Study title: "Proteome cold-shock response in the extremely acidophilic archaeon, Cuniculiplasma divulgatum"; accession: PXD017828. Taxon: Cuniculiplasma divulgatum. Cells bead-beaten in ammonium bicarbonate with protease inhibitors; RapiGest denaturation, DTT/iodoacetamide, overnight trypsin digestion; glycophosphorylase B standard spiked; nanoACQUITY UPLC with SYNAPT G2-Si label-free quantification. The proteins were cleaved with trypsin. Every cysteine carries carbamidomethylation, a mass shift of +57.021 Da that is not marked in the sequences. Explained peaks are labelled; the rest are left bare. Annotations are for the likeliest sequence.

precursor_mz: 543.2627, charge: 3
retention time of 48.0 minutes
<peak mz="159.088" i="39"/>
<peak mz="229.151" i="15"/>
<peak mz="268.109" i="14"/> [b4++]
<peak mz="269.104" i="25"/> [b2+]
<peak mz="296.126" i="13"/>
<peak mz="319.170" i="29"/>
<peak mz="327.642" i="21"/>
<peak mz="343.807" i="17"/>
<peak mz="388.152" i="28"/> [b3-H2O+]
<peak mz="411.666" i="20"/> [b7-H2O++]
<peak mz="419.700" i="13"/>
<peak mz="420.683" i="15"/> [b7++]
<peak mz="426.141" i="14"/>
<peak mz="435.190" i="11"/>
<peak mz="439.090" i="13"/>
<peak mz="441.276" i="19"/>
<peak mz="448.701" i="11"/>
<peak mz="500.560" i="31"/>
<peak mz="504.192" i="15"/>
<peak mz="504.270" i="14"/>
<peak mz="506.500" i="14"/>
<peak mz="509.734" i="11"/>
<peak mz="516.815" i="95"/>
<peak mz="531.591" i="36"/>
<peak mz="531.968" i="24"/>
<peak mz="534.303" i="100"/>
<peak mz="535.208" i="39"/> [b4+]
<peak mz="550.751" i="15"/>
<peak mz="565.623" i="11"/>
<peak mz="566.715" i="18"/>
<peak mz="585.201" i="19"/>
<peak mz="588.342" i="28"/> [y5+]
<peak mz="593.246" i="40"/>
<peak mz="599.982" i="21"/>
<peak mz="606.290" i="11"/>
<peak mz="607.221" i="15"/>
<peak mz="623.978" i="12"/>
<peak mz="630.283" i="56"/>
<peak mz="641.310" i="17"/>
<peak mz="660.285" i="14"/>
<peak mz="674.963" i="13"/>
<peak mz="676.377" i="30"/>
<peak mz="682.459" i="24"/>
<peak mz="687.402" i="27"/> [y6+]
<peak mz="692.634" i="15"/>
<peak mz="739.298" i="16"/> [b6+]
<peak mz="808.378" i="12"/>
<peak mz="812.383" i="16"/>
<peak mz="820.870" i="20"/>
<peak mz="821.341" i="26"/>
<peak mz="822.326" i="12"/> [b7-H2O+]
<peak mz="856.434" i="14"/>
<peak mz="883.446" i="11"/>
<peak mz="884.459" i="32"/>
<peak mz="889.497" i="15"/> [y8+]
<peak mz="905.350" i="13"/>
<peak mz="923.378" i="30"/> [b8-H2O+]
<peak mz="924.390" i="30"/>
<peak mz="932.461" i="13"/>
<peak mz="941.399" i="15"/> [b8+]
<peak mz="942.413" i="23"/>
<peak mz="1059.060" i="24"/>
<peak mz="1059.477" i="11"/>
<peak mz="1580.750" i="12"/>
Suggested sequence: HMHEFGTTVEQLAK
Confidence in the match: 0.90
Modifications: none | Formula: C71H110N20O22S | Monoisotopic mass: 1626.7824 Da | Share of listed intensity explained: 20% | Backbone bonds with an ion: 6 of 13 | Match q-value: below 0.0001 | Stretches of unproven order: H1-M2, H3-E4, F5-G6, E10-K14